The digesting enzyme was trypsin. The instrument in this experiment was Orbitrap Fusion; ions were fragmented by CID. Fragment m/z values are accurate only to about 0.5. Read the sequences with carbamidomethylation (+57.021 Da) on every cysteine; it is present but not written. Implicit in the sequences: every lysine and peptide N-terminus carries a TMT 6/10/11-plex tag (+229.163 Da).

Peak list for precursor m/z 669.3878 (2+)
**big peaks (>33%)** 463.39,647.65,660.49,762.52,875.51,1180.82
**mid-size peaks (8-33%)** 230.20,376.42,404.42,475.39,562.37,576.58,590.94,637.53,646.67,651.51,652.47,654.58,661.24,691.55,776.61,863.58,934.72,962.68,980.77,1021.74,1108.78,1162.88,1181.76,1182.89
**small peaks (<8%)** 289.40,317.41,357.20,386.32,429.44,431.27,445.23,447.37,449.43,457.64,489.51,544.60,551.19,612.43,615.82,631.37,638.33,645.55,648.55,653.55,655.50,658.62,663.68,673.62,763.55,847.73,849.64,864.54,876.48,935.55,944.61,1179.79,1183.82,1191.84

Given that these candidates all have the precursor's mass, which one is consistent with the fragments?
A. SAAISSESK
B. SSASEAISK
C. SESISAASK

Option B, SSASEAISK.

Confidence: secure
Fragment ions: {"precursor-H2O++": 660.49, "y2+": 463.39, "y4+": 647.65, "b6+": 762.52, "b7+": 875.51, "b5+": 691.55, "y8+": 1021.74, "y7+": 934.72, "y3+": 576.58, "y6+": 863.58, "y1+ or a2+": 376.42, "b8+": 962.68, "b4+": 562.37, "b2+": 404.42, "y5+": 776.61, "b3+": 475.39, "b1+": 317.41, "a3+": 447.37, "y4+ 13C": 648.55, "y6+ 13C": 864.54, "b2-H2O+": 386.32, "a1+": 289.40, "b7+ 13C": 876.48, "b6+ 13C": 763.55, "y7+ 13C": 935.55, "b8-H2O+": 944.61, "b5-H2O+": 673.62}